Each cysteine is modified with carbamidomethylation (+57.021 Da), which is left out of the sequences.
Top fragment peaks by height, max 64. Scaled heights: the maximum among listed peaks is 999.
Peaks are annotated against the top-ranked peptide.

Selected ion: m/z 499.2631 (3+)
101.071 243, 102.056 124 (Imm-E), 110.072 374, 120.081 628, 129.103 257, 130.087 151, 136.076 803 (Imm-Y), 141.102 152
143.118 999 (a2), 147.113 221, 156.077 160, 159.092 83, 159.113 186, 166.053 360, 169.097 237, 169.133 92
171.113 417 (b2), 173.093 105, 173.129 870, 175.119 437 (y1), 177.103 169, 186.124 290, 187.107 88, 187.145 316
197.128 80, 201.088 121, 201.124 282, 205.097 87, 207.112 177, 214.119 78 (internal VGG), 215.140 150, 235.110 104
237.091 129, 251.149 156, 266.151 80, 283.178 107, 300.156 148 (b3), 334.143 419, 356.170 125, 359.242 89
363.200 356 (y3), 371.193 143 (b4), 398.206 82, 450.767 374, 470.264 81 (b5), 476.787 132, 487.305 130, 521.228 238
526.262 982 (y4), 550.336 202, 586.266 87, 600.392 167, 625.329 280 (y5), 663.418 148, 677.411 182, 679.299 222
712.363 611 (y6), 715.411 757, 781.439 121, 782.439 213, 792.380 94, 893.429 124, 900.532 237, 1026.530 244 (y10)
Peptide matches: {"GIEAVGGSLSVYSTR": "99%"}
PTMs: none
Precursor error: -0.2 ppm
Share of listed intensity explained: 35%
Bond coverage: 9 of 14
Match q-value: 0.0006
Observed mass: 1494.767 Da
Stretches of unproven order: G1-I2, G6-L9, S13-T14

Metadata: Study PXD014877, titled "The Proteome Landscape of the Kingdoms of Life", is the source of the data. Experimental condition: organism: Gallus gallus; fraction: high-pH fraction 7. Proteolysis was carried out with trypsin. Note that the data were acquired on Q Exactive with HCD fragmentation.